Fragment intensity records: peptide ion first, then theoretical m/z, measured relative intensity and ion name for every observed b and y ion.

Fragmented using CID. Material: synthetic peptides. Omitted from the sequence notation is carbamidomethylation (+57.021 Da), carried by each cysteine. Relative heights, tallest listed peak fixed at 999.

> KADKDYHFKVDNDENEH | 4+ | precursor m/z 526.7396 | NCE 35
156.077:30 [y1]
285.119:10 [y2]
315.166:30 [b3]
379.141:10 [y6^2+]
399.162:50 [y3]
416.183:10 [y10^3+]
429.709:60 [b7^2+]
443.261:20 [b4]
449.895:80 [b11^3+]
461.869:80 [y11^3+]
487.909:20 [b12^3+]
503.243:30 [b8^2+]
516.223:999 [y12^3+]
550.236:20 [y9^2+]
554.566:50 [y13^3+]
558.288:140 [b5]
567.291:10 [b9^2+]
569.265:30 [b14^3+]
597.264:180 [y14^3+]
607.280:30 [b15^3+]
616.825:30 [b10^2+]
623.770:140 [y10^2+]
635.606:150 [y15^3+]
643.232:60 [y5]
650.294:70 [b16^3+]
659.285:350 [y16^3+]
674.338:50 [b11^2+]
692.300:60 [y11^2+]
731.360:20 [b12^2+]
757.275:60 [y6]
773.831:30 [y12^2+]
831.345:30 [y13^2+]
872.302:20 [y7]
910.416:40 [b15^2+]
971.370:20 [y8]

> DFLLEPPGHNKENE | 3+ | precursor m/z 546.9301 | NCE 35
262.103:10 [y2]
263.103:320 [b2]
376.187:290 [b3]
462.712:10 [y8^2+]
489.271:180 [b4]
503.753:20 [b9^2+]
511.239:599 [y9^2+]
519.241:20 [y4]
575.760:340 [y10^2+]
618.313:100 [b5]
632.302:899 [y11^2+]
633.284:799 [y5]
688.844:999 [y12^2+]
689.344:999 [b12^2+]
746.365:50 [b13^2+]

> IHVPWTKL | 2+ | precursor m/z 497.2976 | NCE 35
251.150:769 [b2]
260.197:60 [y2]
350.219:909 [b3]
361.245:50 [y3]
367.703:20 [b6^2+]
431.750:100 [b7^2+]
440.756:609 [y7^2+]
547.324:20 [y4]
633.351:50 [b5]
644.377:999 [y5]
734.398:180 [b6]
743.445:769 [y6]
862.493:50 [b7]
880.504:20 [y7]

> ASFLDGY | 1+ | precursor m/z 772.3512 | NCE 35
239.103:20 [y2]
306.145:200 [b3]
354.130:50 [y3]
419.229:400 [b4]
467.214:190 [y4]
534.256:999 [b5]
591.277:529 [b6]
614.282:460 [y5]
701.314:20 [y6]